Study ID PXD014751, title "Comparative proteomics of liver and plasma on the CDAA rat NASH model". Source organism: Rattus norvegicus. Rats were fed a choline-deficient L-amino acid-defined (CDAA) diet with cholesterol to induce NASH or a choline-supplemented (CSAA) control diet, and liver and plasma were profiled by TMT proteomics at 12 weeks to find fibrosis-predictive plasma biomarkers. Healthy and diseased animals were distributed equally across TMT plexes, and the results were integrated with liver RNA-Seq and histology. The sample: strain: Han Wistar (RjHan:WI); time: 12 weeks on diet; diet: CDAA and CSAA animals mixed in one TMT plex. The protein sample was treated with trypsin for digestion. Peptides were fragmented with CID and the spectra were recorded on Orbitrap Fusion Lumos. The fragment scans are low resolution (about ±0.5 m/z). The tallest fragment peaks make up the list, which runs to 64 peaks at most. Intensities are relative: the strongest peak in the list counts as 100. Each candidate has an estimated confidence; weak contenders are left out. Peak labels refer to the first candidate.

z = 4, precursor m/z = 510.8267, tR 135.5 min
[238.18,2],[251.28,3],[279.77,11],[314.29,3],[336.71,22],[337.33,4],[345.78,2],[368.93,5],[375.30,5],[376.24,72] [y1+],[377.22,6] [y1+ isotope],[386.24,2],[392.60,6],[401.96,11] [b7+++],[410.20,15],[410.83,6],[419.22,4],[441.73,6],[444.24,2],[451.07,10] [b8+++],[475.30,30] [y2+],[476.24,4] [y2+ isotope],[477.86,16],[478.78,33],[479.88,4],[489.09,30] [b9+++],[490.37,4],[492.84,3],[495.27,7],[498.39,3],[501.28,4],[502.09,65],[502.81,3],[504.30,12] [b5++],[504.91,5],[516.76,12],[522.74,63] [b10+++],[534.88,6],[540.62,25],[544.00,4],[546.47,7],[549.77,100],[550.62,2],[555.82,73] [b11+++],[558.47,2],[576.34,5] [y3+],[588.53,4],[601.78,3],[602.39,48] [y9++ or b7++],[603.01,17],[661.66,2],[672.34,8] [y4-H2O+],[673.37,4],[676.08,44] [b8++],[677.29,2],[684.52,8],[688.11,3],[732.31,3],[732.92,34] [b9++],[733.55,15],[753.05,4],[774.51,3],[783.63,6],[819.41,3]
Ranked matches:
#1 [TMT6plex]-K[TMT6plex]HLGLPVFNTVK[TMT6plex]: secure
Modifications: a TMT 6/10/11-plex tag on the N-terminus, a TMT 6/10/11-plex tag on K1 and a TMT 6/10/11-plex tag on K12
Share of listed intensity explained: 48%
From protein: Succinate--CoA ligase [ADP/GDP-forming] subunit alpha, mitochondrial (Suclg1, P13086)
Location: 94-105
Precursor neutral mass: 2039.278 Da